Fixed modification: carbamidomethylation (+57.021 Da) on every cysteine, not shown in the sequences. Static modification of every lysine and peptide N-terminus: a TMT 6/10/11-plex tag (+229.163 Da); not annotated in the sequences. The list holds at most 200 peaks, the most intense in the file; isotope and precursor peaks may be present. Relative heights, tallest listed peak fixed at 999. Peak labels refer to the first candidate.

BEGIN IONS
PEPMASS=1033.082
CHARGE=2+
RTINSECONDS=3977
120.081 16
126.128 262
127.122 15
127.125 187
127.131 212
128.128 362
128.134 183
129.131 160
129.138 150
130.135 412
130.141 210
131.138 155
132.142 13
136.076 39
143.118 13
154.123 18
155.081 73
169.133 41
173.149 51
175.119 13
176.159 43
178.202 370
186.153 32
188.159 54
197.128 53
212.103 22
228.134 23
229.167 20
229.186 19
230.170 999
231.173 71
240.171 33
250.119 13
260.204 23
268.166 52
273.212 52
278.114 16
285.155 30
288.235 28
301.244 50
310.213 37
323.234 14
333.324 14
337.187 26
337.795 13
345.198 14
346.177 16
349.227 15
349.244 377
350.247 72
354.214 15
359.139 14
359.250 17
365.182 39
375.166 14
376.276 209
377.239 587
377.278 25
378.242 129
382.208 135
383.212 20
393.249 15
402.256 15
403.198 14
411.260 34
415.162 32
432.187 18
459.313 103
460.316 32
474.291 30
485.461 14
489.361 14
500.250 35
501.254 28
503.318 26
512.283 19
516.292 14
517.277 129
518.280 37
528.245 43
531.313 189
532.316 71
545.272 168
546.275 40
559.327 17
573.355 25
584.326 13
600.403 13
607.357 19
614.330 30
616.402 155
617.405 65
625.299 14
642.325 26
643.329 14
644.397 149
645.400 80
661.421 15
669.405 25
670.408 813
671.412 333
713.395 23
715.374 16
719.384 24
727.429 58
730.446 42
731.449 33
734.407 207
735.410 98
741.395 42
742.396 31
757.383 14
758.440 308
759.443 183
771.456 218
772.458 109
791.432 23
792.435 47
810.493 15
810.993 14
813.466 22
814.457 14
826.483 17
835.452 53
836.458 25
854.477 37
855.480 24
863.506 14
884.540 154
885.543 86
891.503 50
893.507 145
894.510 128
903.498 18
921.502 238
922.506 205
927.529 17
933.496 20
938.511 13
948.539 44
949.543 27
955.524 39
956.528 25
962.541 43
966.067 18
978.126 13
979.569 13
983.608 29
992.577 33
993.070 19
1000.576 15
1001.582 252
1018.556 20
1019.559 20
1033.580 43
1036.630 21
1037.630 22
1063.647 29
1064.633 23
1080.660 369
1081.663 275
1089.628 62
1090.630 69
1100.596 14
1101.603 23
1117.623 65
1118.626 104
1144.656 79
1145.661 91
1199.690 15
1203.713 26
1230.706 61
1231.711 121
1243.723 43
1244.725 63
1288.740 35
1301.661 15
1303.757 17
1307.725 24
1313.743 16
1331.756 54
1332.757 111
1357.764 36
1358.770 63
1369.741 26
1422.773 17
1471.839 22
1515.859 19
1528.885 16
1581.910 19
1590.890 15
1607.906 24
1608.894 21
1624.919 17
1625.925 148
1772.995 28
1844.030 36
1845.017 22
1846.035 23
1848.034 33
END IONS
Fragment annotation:
376.276 → y1+
734.407 → y4+
835.452 → y5+
948.539 → y6+
1144.656 → y8+
1307.725 → y9+
377.239 → b1+
474.291 → b2+
531.313 → b3+
644.397 → b4+
758.440 → b5+
921.502 → b6+
1018.556 → b7+
1117.623 → b8+
1230.706 → b9+
1331.756 → b10+
359.250 → y1-NH3+
459.313 → y2-CH4SO+
573.355 → y3-CH4SO+
670.408 → y4-CH4SO+
771.456 → y5-CH4SO+
884.540 → y6-CH4SO+
983.608 → y7-CH4SO+
1080.660 → y8-CH4SO+
1243.723 → y9-CH4SO+
1357.764 → y10-CH4SO+
1624.919 → y13-CH4SO+
903.498 → b6-H2O+
1100.596 → b8-NH3+
1313.743 → b10-H2O+
349.244 → a1+
503.318 → a3+
616.402 → a4+
730.446 → a5+
893.507 → a6+
1089.628 → a8+
1303.757 → a10+
268.166 → internal-PGI
285.155 → internal-GIN
310.213 → internal-PVL
359.139 → internal-PNM[+15.9949]
375.166 → internal-NYP
382.208 → internal-PGIN
411.260 → internal-PVLT
545.272 → internal-PGINY
642.325 → internal-PGINYP
120.081 → imm(F)
136.076 → imm(Y)
230.170 → intact tag
126.128 → tag reporter
127.122 → tag reporter
127.125 → tag reporter
127.131 → tag reporter
128.128 → tag reporter
128.134 → tag reporter
129.131 → tag reporter
129.138 → tag reporter
130.135 → tag reporter
130.141 → tag reporter
131.138 → tag reporter
132.142 → tag reporter isotope
231.173 → intact tag isotope
350.247 → a1+ isotope
377.278 → y1+ isotope
378.242 → b1+ isotope
383.212 → internal-PGIN isotope
460.316 → y2-CH4SO+ isotope
532.316 → b3+ isotope
546.275 → internal-PGINY isotope
617.405 → a4+ isotope
643.329 → internal-PGINYP isotope
645.400 → b4+ isotope
671.412 → y4-CH4SO+ isotope
731.449 → a5+ isotope
735.410 → y4+ isotope
759.443 → b5+ isotope
772.458 → y5-CH4SO+ isotope
836.458 → y5+ isotope
885.543 → y6-CH4SO+ isotope
894.510 → a6+ isotope
922.506 → b6+ isotope
949.543 → y6+ isotope
1019.559 → b7+ isotope
1081.663 → y8-CH4SO+ isotope
1090.630 → a8+ isotope
1145.661 → y8+ isotope
1244.725 → y9-CH4SO+ isotope
What it could be: {"FPGINYPVLTPNM[+15.9949]K": 0.99}
Molecular formula: C91[13C]8H155N19[15N]2O24S
Monoisotopic mass: 2064.1484 Da
Organism: Mus musculus
Measured neutral mass: 2064.149 Da
Stretches of unproven order: P11-M13

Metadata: Sample source (organism): Mus musculus. Sample conditions: run type: fraction series; material: liver; genotype: Hlcs floxed; time: 24 h fasted; tmt mix: eGFP-injected control and iCre-injected Hlcs liver knockout; fraction: 12. Proteolysis was carried out with trypsin. Recorded with HCD fragmentation (instrument: Orbitrap Fusion Lumos).